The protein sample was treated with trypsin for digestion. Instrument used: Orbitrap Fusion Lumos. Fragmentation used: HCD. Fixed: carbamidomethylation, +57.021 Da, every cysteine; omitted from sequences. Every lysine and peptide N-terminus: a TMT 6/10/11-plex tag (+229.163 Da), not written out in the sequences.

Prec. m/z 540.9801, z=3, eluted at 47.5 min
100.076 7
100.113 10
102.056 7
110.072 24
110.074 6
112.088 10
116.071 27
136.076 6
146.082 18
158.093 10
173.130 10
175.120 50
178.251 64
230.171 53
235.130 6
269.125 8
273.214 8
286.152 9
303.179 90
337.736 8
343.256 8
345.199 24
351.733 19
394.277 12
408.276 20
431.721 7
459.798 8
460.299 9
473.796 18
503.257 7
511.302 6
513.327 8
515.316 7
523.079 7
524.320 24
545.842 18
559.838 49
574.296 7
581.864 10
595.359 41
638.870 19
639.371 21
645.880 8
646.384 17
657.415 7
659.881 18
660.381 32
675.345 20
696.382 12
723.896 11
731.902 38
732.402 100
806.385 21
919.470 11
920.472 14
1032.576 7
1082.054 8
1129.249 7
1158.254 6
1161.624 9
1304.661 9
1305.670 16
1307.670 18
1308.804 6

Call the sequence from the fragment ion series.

The precursor has m/z 540.9801 and charge 3+, which gives a neutral mass of 1619.918 Da.

The y series goes from the C-terminus, and its starting value is water plus a proton (19.018):
y1 175.120: +156.102 = R
y2 303.179: +128.059 = Q
y4 503.257: +200.078 = a gap, perhaps A + E
y5 574.296: +71.039 = A
y6 675.345: +101.049 = T
y7 806.385: +131.040 = M
y8 919.470: +113.085 = L/I
Subtract the last y ion from the whole peptide (MH+): 701.46 = a gap, perhaps D + K(+229.16), after taking off the terminal +229.16

Putting the steps together: [701.46 Da]LMTA[200.078 Da]QR. This is not a full sequence. Mass does not tell L from I, so L stands for either.

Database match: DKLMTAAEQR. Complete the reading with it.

701.46 Da is [+229.1629]-DK[+229.1629], whose residues add up to 701.448.
200.078 Da is AE, whose residues add up to 200.080.
Total: 1619.907 Da calculated, 1619.918 Da from the precursor.

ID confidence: 0.99
Fragment ions:
102.056  imm E
112.088  imm R-NH3
158.093  y1-NH3
175.120  y1
230.171  tag ion
286.152  y2-NH3
303.179  y2
345.199  b1
351.733  b2(2+)
408.276  b3(2+)
473.796  b4(2+)
503.257  y4
515.316  b5-H2O(2+)
524.320  b5(2+)
559.838  b6(2+)
574.296  y5
595.359  b7(2+)
638.870  y9(2+)
639.371  y9(2+) 13C
659.881  b8(2+)
675.345  y6
806.385  y7
919.470  y8